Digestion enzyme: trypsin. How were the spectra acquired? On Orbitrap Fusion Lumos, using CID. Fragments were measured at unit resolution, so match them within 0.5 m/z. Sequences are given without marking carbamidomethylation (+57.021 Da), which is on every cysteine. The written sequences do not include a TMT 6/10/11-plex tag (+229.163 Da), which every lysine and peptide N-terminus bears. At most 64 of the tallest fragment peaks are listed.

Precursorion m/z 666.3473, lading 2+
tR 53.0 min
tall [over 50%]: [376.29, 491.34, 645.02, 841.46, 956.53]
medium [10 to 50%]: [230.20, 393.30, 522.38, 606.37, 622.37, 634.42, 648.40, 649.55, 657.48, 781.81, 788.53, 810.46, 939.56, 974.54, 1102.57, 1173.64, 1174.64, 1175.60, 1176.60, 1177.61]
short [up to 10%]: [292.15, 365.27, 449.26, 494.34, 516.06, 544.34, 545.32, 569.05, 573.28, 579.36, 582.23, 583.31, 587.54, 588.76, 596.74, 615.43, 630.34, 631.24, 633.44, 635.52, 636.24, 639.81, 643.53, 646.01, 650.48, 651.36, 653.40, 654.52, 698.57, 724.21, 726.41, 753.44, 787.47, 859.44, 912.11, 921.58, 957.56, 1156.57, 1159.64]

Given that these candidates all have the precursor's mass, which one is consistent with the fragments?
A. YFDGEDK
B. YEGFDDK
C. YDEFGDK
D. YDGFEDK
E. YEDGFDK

It's B: YEGFDDK. b and y ion matches: 6 for A, 12 for B, 6 for C, 6 for D and 8 for E.

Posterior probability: 0.99
Fragment ions: 956.53 (b6); 376.29 (y1); 841.46 (b5); 491.34 (y2); 657.48 (parent-H2O++); 810.46 (y5); 522.38 (b2); 939.56 (y6); 393.30 (b1); 606.37 (y3); 921.58 (y6-H2O); 726.41 (b4); 579.36 (b3); 494.34 (a2); 753.44 (y4); 365.27 (a1); 957.56 (b6 13C)